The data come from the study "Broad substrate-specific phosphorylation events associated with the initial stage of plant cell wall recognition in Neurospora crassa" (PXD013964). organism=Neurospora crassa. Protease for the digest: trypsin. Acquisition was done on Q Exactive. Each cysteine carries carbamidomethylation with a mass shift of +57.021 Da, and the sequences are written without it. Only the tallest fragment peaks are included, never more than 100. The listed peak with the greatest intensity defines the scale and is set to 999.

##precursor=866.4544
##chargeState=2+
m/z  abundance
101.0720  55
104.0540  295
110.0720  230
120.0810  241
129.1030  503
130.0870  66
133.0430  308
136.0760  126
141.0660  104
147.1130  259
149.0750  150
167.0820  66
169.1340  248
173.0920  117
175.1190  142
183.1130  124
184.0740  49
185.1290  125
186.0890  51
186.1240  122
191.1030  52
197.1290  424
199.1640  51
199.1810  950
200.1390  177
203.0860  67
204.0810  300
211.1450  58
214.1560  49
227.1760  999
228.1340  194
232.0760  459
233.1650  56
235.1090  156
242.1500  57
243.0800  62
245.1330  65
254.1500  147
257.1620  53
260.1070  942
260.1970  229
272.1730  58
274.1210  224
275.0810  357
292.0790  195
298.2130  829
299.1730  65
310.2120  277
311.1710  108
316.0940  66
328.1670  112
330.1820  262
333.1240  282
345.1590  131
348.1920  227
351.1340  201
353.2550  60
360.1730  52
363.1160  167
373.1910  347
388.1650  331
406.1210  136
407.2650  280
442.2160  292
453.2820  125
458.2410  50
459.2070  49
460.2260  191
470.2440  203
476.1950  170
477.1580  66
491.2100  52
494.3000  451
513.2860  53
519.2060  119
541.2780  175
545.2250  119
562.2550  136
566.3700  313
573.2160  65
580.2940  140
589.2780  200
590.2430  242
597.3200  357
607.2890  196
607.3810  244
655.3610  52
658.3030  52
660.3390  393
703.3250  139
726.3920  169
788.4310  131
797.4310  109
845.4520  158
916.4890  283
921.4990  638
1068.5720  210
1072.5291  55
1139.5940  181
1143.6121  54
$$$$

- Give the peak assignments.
  - 191.1030: y2
- 351.1340: y3
- 660.3390: y6
- 788.4310: y7
- 845.4520: y8
- 916.4890: y9
- 1143.6121: y11
- 227.1760: b2
- 298.2130: b3
- 589.2780: b5
- 703.3250: b6
- 173.0920: y2-H2O
- 333.1240: y3-H2O
- 199.1810: a2
- 242.1500: internal IAG
- 257.1620: internal AGK
- 299.1730: internal NIA
- 310.2120: internal PVI
- 345.1590: internal ICA
- 363.1160: internal AMC
- 373.1910: internal VIC
- 388.1650: internal CNI
- 406.1210: internal MCN
- 470.2440: internal PVIC
- 476.1950: internal IAMC
- 477.1580: internal AMCN
- 519.2060: internal MCNI
- 541.2780: internal PVICA
- 104.0540: M immonium
- 133.0430: C(cam) immonium

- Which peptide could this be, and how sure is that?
  IIAMCNIAGKPVICAT [0.99]

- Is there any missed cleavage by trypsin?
  No, none.

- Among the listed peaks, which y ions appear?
  y2, y3, y6, y7, y8, y9 and y11.

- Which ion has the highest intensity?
  The ion b2 accounts for m/z 227.1760: the first 2 residues (II), charge 1+.